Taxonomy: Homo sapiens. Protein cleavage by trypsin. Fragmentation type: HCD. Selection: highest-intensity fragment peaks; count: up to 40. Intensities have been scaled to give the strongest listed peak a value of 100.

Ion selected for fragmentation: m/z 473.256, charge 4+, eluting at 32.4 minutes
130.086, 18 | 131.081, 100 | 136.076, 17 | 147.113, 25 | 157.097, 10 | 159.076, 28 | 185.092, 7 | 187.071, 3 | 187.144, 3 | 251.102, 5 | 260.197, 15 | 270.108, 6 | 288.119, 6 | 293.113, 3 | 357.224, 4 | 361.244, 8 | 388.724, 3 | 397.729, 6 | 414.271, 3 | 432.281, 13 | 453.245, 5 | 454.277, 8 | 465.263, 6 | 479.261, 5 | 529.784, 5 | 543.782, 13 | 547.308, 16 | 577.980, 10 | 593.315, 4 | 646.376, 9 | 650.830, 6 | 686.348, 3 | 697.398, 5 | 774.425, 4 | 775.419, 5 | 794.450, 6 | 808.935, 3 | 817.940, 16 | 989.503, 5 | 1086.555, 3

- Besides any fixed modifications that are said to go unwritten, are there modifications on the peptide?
  No, nothing to report.

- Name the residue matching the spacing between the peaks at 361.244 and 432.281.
  The gap equals 71.037 and corresponds to alanine (A), which has a residue mass of 71.037.

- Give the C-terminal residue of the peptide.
  Lysine, K.

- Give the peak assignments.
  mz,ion
147.113,y1
260.197,y2
361.244,y3
432.281,y4
547.308,y5
646.376,y6
775.419,y7
774.425,y13^2+
817.940,y14^2+
577.980,y15^3+
159.076,b2
130.086,y1-NH3
414.271,y4-H2O
808.935,y14-H2O^2+
131.081,a2
157.097,internal PS-CO
185.092,internal PS
187.071,internal DA
270.108,internal DAT-H2O
288.119,internal DAT
293.113,internal YE
357.224,internal SLR
454.277,internal PSLR
136.076,imm(Y)

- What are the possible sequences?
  {"SAPSLRPKDYEVDATLK": "high, 99%"}

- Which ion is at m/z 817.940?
  Identity of m/z 817.940: y14^2+ - the last 14 residues (SLRPKDYEVDATLK), charge 2+.